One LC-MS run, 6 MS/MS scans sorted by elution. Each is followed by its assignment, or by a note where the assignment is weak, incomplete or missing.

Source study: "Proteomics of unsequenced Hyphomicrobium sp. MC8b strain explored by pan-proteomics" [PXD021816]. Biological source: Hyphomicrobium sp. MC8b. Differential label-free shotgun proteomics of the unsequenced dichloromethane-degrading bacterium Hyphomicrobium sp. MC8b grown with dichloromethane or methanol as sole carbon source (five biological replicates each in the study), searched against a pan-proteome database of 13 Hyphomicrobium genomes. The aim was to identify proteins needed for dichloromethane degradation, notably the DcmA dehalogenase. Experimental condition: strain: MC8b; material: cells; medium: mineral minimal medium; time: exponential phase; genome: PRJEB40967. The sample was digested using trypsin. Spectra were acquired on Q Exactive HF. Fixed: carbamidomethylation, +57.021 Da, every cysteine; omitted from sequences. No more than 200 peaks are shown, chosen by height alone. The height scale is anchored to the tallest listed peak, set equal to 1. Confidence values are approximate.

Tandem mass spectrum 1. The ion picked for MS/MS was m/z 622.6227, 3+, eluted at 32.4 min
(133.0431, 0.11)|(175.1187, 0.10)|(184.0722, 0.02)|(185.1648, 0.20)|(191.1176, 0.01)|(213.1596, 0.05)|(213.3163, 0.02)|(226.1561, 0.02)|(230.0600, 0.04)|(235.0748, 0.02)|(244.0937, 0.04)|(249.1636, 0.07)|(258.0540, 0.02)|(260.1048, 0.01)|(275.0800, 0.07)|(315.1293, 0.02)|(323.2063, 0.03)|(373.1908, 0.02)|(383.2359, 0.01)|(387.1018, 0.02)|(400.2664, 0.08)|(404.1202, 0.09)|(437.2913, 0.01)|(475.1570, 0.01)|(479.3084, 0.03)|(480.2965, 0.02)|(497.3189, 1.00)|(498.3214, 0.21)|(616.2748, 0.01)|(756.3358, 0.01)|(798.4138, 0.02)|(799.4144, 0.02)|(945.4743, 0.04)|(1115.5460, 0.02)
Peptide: IVCNEASMFSDN[Deamidated]PPKR
Match probability: 85%
Modified residues: deamidation on N12 | Observed mass: 1864.846 Da
Fragment assignments: 175.1187 is y1, 400.2664 is y3, 497.3189 is y4, 249.1636 is y4 2+, 213.1596 is b2, 373.1908 is b3, 616.2748 is b5, 383.2359 is y3-NH3, 479.3084 is y4-H2O, 480.2965 is y4-NH3, 756.3358 is b7-H2O, 185.1648 is a2, 226.1561 is internal PK, 244.0937 is internal NE, 260.1048 is internal VC, 275.0800 is internal CN, 315.1293 is internal NEA, 323.2063 is internal PPK, 404.1202 is internal CNE, 475.1570 is internal CNEA, 133.0431 is imm. C(cam), 498.3214 is y4 iso1

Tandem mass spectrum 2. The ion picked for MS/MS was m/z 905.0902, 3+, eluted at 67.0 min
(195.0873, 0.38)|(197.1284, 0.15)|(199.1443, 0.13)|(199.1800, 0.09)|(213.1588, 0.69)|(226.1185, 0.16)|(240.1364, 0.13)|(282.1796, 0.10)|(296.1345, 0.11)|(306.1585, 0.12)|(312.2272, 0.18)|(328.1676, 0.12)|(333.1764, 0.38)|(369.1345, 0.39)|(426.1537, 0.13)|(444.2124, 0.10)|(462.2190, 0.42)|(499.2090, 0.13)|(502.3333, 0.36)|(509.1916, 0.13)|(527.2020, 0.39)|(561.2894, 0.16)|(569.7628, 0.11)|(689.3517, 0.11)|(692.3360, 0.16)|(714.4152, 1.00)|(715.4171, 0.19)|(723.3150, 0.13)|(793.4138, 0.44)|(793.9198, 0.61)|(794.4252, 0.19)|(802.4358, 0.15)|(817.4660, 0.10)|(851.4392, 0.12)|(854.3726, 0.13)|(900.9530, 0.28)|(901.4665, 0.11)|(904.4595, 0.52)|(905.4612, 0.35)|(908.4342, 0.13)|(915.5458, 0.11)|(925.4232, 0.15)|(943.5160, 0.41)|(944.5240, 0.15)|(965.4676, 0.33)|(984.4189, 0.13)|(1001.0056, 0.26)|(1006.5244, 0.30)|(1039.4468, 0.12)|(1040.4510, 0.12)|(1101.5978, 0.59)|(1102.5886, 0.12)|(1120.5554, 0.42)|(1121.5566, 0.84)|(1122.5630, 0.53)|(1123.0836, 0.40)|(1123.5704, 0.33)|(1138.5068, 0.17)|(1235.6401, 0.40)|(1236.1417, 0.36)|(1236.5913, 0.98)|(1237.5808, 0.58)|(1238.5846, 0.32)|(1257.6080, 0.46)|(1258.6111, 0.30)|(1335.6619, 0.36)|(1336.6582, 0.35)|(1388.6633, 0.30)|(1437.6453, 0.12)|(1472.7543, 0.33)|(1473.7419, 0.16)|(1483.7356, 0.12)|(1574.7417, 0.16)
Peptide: CAHGTPVMANVWMHNGFLQVEGEK isolated at M+1
Match probability: 99%
Modified residues: only the fixed ones | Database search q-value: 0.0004 | Observed mass: 2712.249 Da (M+1 peak)
Fragment assignments: 333.1764 is y3, 462.2190 is y4, 561.2894 is y5, 689.3517 is y6, 802.4358 is y7, 1006.5244 is y9, 1120.5554 is y10, 1257.6080 is y11, 1388.6633 is y12, 1574.7417 is y13, 369.1345 is b3, 426.1537 is b4, 527.2020 is b5, 723.3150 is b7, 854.3726 is b8, 1039.4468 is b10, 1138.5068 is b11, 569.7628 is b11 2+, 444.2124 is y4-H2O, 509.1916 is b5-H2O, 1437.6453 is b13-H2O, 499.2090 is a5, 296.1345 is internal HGT, 328.1676 is internal PVM, 1040.4510 is b10 iso1, 1121.5566 is y10 iso1, 1122.5630 is y10 iso2, 1123.5704 is y10 iso3, 1258.6111 is y11 iso1

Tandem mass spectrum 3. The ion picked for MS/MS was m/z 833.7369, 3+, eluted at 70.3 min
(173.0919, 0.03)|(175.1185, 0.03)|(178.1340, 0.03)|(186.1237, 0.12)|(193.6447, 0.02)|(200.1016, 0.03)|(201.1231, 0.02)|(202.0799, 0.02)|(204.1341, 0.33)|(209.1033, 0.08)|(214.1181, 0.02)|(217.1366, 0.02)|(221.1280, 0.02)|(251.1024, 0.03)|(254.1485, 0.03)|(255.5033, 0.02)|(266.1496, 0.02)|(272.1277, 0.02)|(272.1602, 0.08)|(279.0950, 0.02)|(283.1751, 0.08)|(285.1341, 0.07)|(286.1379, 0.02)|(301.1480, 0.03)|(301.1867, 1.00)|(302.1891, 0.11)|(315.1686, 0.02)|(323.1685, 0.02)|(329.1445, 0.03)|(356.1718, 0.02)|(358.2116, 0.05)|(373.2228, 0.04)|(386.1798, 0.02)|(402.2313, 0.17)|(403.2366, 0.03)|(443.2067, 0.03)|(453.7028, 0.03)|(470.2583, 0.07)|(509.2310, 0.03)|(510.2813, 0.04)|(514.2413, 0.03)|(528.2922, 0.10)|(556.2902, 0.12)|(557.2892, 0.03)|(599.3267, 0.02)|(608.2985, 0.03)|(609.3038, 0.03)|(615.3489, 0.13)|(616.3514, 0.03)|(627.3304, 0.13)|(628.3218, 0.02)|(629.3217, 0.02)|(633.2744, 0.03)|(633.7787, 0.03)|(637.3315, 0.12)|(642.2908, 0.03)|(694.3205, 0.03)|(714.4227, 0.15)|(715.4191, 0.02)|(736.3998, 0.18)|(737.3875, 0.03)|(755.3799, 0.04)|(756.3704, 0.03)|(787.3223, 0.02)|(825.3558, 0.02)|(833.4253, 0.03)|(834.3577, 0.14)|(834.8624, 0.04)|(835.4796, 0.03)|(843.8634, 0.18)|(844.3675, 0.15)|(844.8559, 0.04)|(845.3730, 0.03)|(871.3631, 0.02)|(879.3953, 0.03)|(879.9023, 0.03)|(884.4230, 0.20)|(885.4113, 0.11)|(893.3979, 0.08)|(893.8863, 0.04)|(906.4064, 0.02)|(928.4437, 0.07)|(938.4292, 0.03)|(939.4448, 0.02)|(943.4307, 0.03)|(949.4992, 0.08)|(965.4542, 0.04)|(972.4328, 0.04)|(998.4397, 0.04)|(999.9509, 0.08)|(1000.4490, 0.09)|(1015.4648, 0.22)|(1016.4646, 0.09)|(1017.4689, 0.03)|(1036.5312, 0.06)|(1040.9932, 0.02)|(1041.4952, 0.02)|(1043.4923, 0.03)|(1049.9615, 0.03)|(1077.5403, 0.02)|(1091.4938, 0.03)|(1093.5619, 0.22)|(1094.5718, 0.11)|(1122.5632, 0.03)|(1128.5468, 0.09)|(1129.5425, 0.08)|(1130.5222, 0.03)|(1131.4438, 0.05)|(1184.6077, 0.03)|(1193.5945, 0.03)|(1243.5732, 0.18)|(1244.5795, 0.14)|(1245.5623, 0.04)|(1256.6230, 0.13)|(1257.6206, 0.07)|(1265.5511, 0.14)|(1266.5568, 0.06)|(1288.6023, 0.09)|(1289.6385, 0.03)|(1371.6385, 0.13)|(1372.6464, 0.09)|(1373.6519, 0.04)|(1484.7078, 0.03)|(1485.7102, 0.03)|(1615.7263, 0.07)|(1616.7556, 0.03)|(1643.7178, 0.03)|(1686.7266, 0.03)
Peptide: no reliable match
Observed mass: 2498.189 Da

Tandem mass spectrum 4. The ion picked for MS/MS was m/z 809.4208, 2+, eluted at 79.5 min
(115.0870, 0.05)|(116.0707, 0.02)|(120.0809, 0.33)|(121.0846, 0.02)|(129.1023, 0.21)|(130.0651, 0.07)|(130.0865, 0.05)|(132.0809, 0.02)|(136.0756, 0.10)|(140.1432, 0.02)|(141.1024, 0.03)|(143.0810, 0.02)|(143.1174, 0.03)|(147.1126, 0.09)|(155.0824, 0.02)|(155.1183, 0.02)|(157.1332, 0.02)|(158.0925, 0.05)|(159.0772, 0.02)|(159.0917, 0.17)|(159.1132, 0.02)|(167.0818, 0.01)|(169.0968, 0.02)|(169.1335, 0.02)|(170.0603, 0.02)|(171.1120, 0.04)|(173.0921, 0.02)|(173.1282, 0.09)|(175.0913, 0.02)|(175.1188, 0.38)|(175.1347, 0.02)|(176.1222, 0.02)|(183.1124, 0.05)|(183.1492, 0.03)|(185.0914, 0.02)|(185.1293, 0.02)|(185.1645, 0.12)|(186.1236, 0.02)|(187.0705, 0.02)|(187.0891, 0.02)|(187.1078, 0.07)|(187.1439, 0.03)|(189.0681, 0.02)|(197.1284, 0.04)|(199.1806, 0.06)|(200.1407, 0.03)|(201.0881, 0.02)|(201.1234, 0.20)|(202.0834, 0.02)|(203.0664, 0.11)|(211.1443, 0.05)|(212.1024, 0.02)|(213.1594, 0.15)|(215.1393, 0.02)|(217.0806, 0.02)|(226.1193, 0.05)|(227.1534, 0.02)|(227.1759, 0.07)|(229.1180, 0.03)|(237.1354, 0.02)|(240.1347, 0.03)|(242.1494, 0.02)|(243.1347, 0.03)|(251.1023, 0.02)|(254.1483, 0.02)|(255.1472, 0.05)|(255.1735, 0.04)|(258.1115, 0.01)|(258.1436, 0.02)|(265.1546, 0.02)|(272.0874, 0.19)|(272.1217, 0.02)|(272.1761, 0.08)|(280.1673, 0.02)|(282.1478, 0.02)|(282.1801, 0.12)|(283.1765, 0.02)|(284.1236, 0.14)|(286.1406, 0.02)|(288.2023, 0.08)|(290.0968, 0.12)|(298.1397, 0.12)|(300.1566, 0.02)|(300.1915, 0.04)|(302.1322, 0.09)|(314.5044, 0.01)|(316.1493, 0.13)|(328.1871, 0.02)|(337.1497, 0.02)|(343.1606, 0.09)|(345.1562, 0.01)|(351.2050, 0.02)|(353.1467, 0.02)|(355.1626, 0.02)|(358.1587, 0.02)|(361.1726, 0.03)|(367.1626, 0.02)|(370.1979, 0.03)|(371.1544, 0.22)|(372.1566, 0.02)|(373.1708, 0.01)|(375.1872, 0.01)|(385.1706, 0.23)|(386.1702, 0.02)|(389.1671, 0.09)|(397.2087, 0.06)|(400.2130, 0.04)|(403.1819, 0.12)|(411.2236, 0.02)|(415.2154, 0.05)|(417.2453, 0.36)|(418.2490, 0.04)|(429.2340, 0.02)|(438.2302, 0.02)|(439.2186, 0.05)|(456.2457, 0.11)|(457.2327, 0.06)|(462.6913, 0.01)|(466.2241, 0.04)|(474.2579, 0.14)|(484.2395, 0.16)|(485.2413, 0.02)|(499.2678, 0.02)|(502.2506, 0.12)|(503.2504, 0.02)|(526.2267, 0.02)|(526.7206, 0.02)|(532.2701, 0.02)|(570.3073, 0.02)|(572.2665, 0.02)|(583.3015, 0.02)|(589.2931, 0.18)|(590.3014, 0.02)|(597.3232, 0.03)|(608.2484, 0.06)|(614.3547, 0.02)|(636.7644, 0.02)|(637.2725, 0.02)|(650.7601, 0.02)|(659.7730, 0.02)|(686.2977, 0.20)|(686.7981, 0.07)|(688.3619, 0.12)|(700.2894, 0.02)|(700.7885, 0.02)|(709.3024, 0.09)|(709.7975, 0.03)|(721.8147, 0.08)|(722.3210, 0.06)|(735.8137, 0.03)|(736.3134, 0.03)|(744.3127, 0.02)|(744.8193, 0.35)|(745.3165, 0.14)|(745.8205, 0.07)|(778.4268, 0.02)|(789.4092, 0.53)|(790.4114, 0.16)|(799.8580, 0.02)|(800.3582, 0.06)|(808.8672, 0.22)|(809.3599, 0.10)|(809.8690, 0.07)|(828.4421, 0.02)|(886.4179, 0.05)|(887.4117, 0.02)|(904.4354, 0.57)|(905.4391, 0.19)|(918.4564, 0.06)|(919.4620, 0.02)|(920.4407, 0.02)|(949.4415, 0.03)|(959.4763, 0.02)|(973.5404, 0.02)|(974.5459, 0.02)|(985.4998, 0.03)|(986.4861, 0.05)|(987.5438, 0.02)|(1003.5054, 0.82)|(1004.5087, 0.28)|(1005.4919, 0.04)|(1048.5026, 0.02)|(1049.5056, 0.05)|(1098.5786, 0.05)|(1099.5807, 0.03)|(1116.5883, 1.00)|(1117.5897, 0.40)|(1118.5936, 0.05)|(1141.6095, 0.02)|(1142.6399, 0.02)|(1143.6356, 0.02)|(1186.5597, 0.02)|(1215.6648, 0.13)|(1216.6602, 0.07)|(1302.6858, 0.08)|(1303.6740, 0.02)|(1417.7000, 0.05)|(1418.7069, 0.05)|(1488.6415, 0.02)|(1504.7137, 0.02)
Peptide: no reliable match
Observed mass: 1616.827 Da

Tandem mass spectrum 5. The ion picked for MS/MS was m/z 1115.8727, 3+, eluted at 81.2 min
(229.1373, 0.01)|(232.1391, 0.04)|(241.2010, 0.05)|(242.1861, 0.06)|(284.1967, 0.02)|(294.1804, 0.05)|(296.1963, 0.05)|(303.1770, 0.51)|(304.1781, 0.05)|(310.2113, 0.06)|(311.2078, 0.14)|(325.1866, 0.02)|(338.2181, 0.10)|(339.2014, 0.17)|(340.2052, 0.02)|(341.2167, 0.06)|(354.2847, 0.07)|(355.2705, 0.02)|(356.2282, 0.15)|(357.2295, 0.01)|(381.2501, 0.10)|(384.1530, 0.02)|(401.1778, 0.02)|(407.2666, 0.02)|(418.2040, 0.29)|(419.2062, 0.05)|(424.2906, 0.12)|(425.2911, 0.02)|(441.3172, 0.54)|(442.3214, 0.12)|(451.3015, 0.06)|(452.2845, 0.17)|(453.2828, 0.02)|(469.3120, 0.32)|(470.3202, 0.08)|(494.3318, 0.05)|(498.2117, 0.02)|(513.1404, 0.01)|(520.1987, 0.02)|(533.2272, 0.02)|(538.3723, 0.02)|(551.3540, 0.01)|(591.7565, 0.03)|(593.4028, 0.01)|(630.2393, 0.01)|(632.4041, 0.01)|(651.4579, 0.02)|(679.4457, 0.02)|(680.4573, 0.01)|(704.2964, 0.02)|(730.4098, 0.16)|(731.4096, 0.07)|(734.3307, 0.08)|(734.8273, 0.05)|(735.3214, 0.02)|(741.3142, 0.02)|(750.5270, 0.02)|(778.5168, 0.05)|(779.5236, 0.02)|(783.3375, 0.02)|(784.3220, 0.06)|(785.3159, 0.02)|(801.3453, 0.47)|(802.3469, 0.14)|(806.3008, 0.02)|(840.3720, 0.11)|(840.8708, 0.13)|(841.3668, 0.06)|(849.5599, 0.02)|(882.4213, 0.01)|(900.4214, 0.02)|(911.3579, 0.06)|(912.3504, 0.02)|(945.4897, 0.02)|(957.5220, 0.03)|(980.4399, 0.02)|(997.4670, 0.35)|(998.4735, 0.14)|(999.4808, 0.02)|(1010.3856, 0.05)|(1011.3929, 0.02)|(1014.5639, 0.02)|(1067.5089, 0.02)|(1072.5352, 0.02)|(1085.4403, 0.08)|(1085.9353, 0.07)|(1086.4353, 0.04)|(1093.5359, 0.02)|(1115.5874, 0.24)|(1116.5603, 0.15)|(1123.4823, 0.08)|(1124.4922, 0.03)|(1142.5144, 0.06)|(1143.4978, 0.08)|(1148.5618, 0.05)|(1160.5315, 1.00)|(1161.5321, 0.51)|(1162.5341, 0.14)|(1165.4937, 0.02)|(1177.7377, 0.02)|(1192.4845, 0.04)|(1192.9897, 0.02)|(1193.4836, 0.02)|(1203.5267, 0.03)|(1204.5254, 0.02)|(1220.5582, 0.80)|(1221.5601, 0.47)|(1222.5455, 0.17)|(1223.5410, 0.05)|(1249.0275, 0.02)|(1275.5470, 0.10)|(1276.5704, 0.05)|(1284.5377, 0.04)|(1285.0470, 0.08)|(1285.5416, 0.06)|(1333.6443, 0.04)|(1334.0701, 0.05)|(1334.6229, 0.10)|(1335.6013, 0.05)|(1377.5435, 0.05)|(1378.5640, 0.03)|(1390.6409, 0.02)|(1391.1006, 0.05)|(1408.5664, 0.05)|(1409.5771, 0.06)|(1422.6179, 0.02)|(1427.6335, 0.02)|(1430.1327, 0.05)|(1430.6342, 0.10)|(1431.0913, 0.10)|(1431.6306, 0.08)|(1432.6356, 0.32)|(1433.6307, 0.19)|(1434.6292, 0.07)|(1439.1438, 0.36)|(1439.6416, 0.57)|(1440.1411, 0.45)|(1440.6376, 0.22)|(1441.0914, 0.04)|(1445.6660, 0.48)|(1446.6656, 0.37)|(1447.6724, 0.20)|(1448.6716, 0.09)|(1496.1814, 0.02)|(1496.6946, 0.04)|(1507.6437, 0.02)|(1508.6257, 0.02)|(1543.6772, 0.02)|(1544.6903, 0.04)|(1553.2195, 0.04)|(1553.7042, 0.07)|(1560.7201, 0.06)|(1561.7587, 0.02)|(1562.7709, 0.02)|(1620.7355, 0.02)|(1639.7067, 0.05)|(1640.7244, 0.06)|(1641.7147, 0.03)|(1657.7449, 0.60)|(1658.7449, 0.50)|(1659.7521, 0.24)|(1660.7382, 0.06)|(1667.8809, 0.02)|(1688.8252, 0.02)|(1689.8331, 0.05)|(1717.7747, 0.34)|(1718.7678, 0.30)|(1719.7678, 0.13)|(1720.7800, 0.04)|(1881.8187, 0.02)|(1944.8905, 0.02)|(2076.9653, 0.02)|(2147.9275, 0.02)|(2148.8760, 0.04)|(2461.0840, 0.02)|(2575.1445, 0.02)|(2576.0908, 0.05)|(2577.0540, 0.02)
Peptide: KLNIPIVAIVDTNCDPDGIDYPVPGNDDAGR and a sodium ion in place of a proton (+21.982 Da), position not fixed by the fragments
Match probability: 90%
Observed mass: 3344.596 Da
Fragment assignments: 232.1391 is y2, 303.1770 is y3, 418.2040 is y4, 533.2272 is y5, 704.2964 is y7, 801.3453 is y8, 401.1778 is y8 2+, 900.4214 is y9, 997.4670 is y10, 1160.5315 is y11, 1275.5470 is y12, 1445.6660 is y14, 1657.7449 is y16, 1085.4403 is y20 2+, 1192.4845 is y22 2+, 1249.0275 is y23 2+, 1284.5377 is y24 2+, 1334.0701 is y25 2+, 1390.6409 is y26 2+, 1439.1438 is y27 2+, 242.1861 is b2, 356.2282 is b3, 469.3120 is b4, 679.4457 is b6, 778.5168 is b7, 849.5599 is b8, 1093.5359 is b20 2+, 630.2393 is y6-NH3, 783.3375 is y8-H2O, 784.3220 is y8-NH3, 980.4399 is y10-NH3, 1142.5144 is y11-H2O, 1143.4978 is y11-NH3, 1427.6335 is y14-H2O, 1543.6772 is y15-NH3, 1640.7244 is y16-NH3, 1430.1327 is y27-H2O 2+, 338.2181 is b3-H2O, 339.2014 is b3-NH3, 451.3015 is b4-H2O, 452.2845 is b4-NH3, 381.2501 is b7-NH3 2+, 441.3172 is a4, 651.4579 is a6, 750.5270 is a7, 284.1967 is internal IVA, 294.1804 is internal PVP, 310.2113 is internal PIV, 325.1866 is internal NIP, 341.2167 is internal LNI, 384.1530 is internal PGND, 494.3318 is internal PIVAI, 593.4028 is internal PIVAIV, 304.1781 is y3 iso1, 340.2052 is b3-NH3 iso1, 357.2295 is b3 iso1, 419.2062 is y4 iso1, 442.3214 is a4 iso1, 779.5236 is b7 iso1, 802.3469 is y8 iso1, 998.4735 is y10 iso1, 999.4808 is y10 iso2, 1085.9353 is y20 2+ iso1, 1086.4353 is y20 2+ iso2, 1161.5321 is y11 iso1, 1162.5341 is y11 iso2, 1192.9897 is y22 2+ iso1, 1193.4836 is y22 2+ iso2, 1285.0470 is y24 2+ iso1, 1285.5416 is y24 2+ iso2, 1430.6342 is y27-H2O 2+ iso1, 1439.6416 is y27 2+ iso1, 1440.1411 is y27 2+ iso2, 1440.6376 is y27 2+ iso3, 1446.6656 is y14 iso1, 1447.6724 is y14 iso2, 1448.6716 is y14 iso3, 1641.7147 is y16-NH3 iso1, 1658.7449 is y16 iso1, 1659.7521 is y16 iso2

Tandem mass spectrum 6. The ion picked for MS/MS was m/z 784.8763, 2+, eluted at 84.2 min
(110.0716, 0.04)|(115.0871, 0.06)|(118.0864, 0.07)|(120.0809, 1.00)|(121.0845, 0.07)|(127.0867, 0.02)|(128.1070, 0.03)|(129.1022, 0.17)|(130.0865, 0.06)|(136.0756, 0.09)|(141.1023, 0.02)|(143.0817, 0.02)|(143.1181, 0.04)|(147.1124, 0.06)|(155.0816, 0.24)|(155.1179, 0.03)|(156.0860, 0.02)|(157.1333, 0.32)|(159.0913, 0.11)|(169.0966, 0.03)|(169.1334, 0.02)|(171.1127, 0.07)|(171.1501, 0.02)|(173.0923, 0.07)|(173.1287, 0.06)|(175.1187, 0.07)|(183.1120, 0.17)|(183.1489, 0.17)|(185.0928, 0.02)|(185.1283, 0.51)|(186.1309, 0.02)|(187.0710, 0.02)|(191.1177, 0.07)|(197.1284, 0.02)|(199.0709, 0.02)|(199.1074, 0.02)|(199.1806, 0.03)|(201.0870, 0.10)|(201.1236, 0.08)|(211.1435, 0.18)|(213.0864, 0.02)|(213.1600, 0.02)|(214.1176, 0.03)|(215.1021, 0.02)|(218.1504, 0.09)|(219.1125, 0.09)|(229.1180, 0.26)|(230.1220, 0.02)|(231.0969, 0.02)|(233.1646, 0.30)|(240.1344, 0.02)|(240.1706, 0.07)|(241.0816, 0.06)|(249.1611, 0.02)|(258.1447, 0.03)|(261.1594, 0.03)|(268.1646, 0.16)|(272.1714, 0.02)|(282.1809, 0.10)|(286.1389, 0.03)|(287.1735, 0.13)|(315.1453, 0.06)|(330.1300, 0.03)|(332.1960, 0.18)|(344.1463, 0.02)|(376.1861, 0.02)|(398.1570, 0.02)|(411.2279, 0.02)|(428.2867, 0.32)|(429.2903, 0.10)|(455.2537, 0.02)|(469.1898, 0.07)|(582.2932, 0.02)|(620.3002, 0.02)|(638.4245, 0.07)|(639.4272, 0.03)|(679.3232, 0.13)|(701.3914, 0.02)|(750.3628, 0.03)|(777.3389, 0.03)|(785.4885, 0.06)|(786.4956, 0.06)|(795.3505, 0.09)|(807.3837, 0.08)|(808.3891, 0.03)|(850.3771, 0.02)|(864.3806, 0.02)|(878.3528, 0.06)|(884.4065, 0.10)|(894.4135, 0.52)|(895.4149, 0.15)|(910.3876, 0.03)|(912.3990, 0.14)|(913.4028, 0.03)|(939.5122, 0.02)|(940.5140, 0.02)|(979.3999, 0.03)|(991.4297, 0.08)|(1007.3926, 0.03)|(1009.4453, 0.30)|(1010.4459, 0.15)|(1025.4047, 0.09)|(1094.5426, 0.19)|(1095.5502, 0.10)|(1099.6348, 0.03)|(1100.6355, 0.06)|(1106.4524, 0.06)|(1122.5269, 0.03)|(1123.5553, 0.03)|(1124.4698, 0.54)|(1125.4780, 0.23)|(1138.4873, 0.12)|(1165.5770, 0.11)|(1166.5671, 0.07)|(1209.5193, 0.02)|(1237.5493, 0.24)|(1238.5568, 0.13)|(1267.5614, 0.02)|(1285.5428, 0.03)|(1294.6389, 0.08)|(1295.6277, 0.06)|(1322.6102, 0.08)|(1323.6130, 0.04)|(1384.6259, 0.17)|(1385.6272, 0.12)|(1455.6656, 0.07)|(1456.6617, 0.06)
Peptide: IAFVDESGAPIAEEV with a sodium ion in place of a proton (+21.982 Da) (unlocalised)
Match probability: 90%
Observed mass: 1567.738 Da
Fragment assignments: 118.0864 is y1, 398.1570 is y3, 469.1898 is y4, 679.3232 is y6, 750.3628 is y7, 807.3837 is y8, 894.4135 is y9, 1138.4873 is y11, 1237.5493 is y12, 1384.6259 is y13, 1455.6656 is y14, 185.1283 is b2, 332.1960 is b3, 1322.6102 is b13, 229.1180 is y2-H2O, 157.1333 is a2, 282.1809 is internal API, 344.1463 is internal VDE, 120.0809 is imm. F, 121.0845 is imm. F iso1, 186.1309 is b2 iso1, 230.1220 is y2-H2O iso1, 808.3891 is y8 iso1, 895.4149 is y9 iso1, 1238.5568 is y12 iso1, 1323.6130 is b13 iso1, 1385.6272 is y13 iso1, 1456.6617 is y14 iso1